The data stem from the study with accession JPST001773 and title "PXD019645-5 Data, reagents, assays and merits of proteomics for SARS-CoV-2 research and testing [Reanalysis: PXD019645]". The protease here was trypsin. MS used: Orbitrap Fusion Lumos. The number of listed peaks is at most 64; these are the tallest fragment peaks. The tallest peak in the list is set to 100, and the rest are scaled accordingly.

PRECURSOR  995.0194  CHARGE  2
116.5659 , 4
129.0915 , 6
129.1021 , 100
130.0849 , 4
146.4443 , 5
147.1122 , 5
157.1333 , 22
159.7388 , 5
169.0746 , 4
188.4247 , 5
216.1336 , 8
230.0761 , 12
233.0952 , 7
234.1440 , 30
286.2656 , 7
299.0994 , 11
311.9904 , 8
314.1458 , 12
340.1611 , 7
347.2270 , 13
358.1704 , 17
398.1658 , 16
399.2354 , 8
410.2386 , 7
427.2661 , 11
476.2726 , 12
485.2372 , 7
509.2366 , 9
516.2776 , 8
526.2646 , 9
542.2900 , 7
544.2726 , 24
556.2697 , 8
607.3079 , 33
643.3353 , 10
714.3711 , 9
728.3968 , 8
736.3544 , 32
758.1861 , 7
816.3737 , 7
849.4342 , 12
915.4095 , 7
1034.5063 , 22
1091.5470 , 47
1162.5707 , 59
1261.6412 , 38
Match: AIKNDSVVAGGGAIEMELSK
Probability correct: 99%
PTMs: none
Precursor mass error: -0.3 ppm
Intensity explained: 71%
Bonds covered: 13 of 19
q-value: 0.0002
Neutral mass: 1988.024 Da
Stretches of unproven order: A1-N4, S6-V7, G11-A13
Interpreted peaks:
116.5659 , 4 <n/a>
129.0915 , 6 <n/a>
129.1021 , 100 <y1-H2O>
130.0849 , 4 <y1-NH3>
146.4443 , 5 <n/a>
147.1122 , 5 <y1>
157.1333 , 22 <a2>
159.7388 , 5 <n/a>
169.0746 , 4 <n/a>
188.4247 , 5 <n/a>
216.1336 , 8 <y2-H2O>
230.0761 , 12 <internal ND>
233.0952 , 7 <n/a>
234.1440 , 30 <y2>
286.2656 , 7 <n/a>
299.0994 , 11 <n/a>
311.9904 , 8 <n/a>
314.1458 , 12 <n/a>
340.1611 , 7 <n/a>
347.2270 , 13 <y3>
358.1704 , 17 <internal KND>
398.1658 , 16 <n/a>
399.2354 , 8 <n/a>
410.2386 , 7 <b4-NH3>
427.2661 , 11 <b4>
476.2726 , 12 <y4>
485.2372 , 7 <n/a>
509.2366 , 9 <n/a>
516.2776 , 8 <n/a>
526.2646 , 9 <n/a>
542.2900 , 7 <b5>
544.2726 , 24 <n/a>
556.2697 , 8 <n/a>
607.3079 , 33 <y5>
643.3353 , 10 <n/a>
714.3711 , 9 <n/a>
728.3968 , 8 <b7>
736.3544 , 32 <y6>
758.1861 , 7 <n/a>
816.3737 , 7 <n/a>
849.4342 , 12 <y7>
915.4095 , 7 <n/a>
1034.5063 , 22 <y10>
1091.5470 , 47 <y11>
1162.5707 , 59 <y12>
1261.6412 , 38 <y13>